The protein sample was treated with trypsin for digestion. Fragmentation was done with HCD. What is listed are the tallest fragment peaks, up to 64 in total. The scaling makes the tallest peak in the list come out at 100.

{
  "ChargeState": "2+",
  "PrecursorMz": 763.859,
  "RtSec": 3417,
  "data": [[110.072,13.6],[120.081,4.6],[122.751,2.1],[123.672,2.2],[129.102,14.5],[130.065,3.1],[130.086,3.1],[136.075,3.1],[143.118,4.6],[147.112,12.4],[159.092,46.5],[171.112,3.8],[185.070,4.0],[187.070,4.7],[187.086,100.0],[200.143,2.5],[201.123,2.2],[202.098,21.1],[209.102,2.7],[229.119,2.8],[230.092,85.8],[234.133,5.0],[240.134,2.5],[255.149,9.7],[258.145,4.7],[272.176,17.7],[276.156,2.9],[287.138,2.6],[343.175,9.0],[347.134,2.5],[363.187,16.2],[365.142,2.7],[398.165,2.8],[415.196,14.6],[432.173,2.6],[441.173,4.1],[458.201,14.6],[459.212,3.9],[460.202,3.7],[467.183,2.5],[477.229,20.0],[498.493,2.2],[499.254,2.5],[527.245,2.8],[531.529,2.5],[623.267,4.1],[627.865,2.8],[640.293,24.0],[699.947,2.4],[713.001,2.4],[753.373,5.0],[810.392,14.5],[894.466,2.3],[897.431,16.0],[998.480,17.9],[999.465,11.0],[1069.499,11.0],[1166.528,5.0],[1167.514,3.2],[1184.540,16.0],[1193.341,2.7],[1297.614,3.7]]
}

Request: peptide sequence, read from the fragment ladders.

From precursor m/z 763.859 and charge 2+, the neutral mass comes to 1525.703 Da.

y ions: C-terminus first, starting mass water plus a proton (19.018):
y1 147.112: +128.094 = K
y2 276.156: +129.044 = E
y3 363.187: +87.031 = S
y4 477.229: +114.042 = N
y5 640.293: +163.064 = Y
y6 753.373: +113.080 = L/I
y7 810.392: +57.019 = G
y8 897.431: +87.039 = S
y9 998.480: +101.049 = T
y10 1069.499: +71.019 = A
y11 1184.540: +115.041 = D
y12 1297.614: +113.074 = L/I
Gap from the last y ion to MH+: 229.10 = a gap consistent with Q + T

b ladder, read from the N-terminal end, beginning with a proton (1.007):
b? 230.092: +229.085 = a gap consistent with D + N
b? 343.175: +113.083 = L/I
b? 458.201: +115.026 = D

Reading, N- to C-terminus: <229.085>LDATSGLYNSEK (unresolved stretches are given as masses). Leu and Ile weigh the same, so both are written L.

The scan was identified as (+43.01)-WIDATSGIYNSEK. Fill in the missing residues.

- (+43.01)-W: calculated 229.085, observed 229.085
Calculated mass 1525.705 Da; observed 1525.703 Da.

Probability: 99%
Fragment matches:
147.112 y1 +K
276.156 y2 +E
363.187 y3 +S
477.229 y4 +N
640.293 y5 +Y
753.373 y6 +I
810.392 y7 +G
897.431 y8 +S
998.480 y9 +T
1069.499 y10 +A
1184.540 y11 +D
1297.614 y12 +I
230.092 b1 +(+43.01)-W
343.175 b2 +I
458.201 b3 +D
129.102 y1-H2O
130.086 y1-NH3
258.145 y2-H2O
459.212 y4-H2O
460.202 y4-NH3
623.267 y5-NH3
1166.528 y11-H2O
1167.514 y11-NH3
202.098 a1
143.118 GI-CO internal
171.112 GI internal
187.070 DA internal
201.123 ID-CO internal
229.119 ID internal
347.134 YNS-H2O internal
365.142 YNS internal
136.075 immonium Y
159.092 immonium W